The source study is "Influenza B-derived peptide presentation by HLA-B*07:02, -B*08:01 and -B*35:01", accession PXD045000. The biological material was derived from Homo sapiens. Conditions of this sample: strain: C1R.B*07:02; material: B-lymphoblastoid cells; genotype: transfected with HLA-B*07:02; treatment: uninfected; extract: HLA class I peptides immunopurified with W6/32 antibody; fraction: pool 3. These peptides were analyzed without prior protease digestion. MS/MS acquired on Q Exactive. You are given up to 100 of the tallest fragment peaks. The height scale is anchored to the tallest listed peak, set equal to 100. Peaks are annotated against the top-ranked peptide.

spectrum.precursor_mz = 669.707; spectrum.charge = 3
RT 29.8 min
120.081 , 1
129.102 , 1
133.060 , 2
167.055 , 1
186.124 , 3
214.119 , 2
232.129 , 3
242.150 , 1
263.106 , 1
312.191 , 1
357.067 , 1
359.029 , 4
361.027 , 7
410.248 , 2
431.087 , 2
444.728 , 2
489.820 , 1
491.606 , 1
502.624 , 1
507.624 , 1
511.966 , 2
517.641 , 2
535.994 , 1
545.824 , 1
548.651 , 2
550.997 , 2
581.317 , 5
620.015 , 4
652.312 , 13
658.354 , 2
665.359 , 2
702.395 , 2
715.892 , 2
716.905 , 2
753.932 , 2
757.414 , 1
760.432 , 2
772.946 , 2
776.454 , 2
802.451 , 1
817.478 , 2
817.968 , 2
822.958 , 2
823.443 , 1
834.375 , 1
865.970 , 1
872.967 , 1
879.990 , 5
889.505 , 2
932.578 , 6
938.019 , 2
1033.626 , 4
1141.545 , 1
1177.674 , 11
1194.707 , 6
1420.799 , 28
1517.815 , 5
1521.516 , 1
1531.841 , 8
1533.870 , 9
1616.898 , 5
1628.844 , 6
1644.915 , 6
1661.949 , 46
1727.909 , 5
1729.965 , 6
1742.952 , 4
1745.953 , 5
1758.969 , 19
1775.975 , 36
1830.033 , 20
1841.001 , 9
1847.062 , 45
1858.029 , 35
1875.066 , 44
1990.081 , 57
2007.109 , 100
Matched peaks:
133.060	y1
232.129	y2
312.191	b5^2+
410.248	b7^2+
932.578	b8
1033.626	b9
545.824	b10^2+
1177.674	b11
1420.799	b13
1533.870	b14
1661.949	b15
1775.975	b16
1875.066	b17
938.019	b17^2+
214.119	y2-H2O
702.395	b13-NH3^2+
1644.915	b15-NH3
822.958	b15-NH3^2+
1758.969	b16-NH3
879.990	b16-NH3^2+
1858.029	b17-NH3
1847.062	a17
2007.109	precursor
242.150	internal LQ
Rank 1: RPRNVPVITGSKDLQNVN
Chance of being right: 0.99
Could also be: -
Modifications: none
Formula: C85H147N29O27
Calculated monoisotopic mass: 2006.1021 Da
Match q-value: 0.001
Protein's organism: Homo sapiens
Neutral mass: 2006.099 Da
Order not shown by the fragments: R1-V5, P6-V7, K12-D13